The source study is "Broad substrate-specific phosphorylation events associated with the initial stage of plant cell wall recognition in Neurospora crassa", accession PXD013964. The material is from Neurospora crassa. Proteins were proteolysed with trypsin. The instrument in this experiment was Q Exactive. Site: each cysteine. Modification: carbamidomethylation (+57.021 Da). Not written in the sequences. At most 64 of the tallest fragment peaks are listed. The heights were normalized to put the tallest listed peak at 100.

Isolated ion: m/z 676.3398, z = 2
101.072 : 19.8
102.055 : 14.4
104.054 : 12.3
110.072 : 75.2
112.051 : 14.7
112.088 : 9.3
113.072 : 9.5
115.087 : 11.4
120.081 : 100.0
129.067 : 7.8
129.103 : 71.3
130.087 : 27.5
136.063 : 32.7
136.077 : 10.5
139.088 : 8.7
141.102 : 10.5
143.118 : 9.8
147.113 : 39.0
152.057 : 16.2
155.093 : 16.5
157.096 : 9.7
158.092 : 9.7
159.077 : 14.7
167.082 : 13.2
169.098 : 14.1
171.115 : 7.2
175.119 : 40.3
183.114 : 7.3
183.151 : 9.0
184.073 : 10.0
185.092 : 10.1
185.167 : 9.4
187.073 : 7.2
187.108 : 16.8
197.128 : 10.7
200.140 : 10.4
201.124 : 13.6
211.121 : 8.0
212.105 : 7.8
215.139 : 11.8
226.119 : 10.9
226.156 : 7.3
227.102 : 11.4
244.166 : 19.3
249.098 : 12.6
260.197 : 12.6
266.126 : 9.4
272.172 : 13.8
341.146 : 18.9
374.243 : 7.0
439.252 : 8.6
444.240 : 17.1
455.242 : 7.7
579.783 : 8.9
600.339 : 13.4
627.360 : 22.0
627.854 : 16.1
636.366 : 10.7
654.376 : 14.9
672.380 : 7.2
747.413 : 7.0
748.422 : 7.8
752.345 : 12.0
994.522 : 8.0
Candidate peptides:
#1 ARS[+79.9663]FPLPENLK | 0.99
Modifications: phosphorylation on S3
Monoisotopic mass: 1350.6697 Da
Intensity explained: 38%
Backbone bonds with an ion: 4 of 10
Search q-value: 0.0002
Order taken from the database: A1-L6, P7-E8
Marked peaks:
120.081 immonium F
129.103 y1-H2O
147.113 y1
130.087 y1-NH3
627.360 precursor-H3PO4(2+)
341.146 internal PEN
444.240 b4-H3PO4
654.376 b6-H3PO4
102.055 immonium E
600.339 y5
260.197 y2
752.345 b6
112.088 immonium R-NH3
994.522 b9-H3PO4
211.121 b2-NH3
374.243 y3